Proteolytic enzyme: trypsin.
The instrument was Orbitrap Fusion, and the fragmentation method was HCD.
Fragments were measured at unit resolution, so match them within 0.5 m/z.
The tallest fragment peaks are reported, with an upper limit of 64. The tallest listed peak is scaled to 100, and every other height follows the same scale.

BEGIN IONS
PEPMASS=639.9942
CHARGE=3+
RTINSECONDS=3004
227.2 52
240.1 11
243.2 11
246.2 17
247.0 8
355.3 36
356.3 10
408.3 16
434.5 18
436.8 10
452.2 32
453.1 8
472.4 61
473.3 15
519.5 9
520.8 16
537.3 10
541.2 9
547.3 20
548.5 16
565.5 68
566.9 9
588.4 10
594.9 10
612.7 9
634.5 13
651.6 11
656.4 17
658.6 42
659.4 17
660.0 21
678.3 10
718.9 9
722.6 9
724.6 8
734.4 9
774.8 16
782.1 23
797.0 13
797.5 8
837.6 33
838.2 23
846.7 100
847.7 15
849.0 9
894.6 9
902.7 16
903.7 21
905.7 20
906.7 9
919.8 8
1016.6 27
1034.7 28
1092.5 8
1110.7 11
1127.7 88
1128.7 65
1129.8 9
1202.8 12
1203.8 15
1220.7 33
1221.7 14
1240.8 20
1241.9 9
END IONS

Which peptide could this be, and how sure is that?
LIEGAGHLPQEDWPEKV 0.99

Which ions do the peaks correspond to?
{"y15(2+)": 846.7, "y9": 1127.7, "y9 isotope": 1128.7, "y4": 472.4, "b2": 227.2, "y5": 658.6, "y7(2+)": 452.2, "b10": 1016.6, "y14(2+)": 782.1, "y10": 1240.8, "y2": 246.2, "y5 isotope": 659.4, "y7": 902.7, "y4 isotope": 473.3, "b7": 678.3, "y10 isotope": 1241.9}

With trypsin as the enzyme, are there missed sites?
Missed cleavages: 1; C-terminal to K16.

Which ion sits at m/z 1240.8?
m/z 1240.8 represents y10, namely the last 10 residues (LPQEDWPEKV), charge 1+.

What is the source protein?
(thale cress) hypothetical protein (At1g52510, A0A178W824), residues 356 to 372 (other genes whose proteins hold it: 2).